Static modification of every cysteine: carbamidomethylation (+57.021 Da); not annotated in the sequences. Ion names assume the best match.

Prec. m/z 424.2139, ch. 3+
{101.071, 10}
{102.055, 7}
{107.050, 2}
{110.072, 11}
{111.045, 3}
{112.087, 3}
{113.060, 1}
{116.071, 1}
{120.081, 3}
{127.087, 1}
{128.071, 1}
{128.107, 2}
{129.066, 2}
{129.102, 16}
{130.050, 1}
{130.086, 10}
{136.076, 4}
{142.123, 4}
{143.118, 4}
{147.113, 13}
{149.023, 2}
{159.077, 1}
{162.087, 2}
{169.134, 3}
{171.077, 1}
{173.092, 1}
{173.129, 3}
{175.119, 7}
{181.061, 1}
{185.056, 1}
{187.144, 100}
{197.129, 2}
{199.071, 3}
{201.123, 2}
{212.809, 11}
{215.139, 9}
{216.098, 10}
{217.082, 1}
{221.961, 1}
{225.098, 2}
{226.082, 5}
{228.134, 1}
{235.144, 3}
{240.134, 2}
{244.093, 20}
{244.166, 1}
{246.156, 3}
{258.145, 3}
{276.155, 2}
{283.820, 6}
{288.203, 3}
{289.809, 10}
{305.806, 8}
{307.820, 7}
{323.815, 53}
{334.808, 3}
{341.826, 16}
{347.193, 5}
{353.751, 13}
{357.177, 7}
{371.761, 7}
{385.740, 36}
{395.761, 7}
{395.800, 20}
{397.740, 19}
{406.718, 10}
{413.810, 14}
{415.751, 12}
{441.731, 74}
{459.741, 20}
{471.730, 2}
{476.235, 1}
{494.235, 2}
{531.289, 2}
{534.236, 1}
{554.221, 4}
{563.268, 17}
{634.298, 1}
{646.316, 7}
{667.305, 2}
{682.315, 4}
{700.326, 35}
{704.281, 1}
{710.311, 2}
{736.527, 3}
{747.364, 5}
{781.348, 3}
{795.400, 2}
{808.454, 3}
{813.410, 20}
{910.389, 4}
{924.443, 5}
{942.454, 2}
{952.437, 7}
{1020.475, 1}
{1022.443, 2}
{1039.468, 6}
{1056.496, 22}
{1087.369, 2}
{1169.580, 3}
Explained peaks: 102.055: immonium E, 110.072: immonium H, 129.102: y1-18, 130.086: y1-17, 147.113: y1, 187.144: a2, 197.129: b2-18, 215.139: b2, 258.145: y2-18, 276.155: y2, 347.193: y3, 357.177: internal INE, 471.730: y8^2, 476.235: y4, 494.235: internal NEIH, 563.268: y5, 682.315: y6-18, 700.326: y6, 795.400: b7, 813.410: y7, 924.443: b8, 942.454: y8, 1039.468: y9-17, 1056.496: y9, 1169.580: y10
Match: TINEIHSEAEK
Posterior probability: 0.99
Modified residues: none
Chemical formula: C53H87N15O21
Matched intensity: 37%
Backbone bonds with an ion: 10 of 10
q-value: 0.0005
Residues whose order the peaks leave open: none

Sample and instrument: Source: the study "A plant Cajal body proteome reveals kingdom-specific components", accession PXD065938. Sampled organism(s): Nicotiana benthamiana. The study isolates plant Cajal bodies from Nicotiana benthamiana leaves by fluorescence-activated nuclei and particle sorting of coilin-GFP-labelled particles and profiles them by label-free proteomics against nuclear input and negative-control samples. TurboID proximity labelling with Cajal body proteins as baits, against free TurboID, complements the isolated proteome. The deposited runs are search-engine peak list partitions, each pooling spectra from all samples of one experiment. Digestion of the proteins employed trypsin. Charge deconvolution was applied to those fragments whose charge was readable.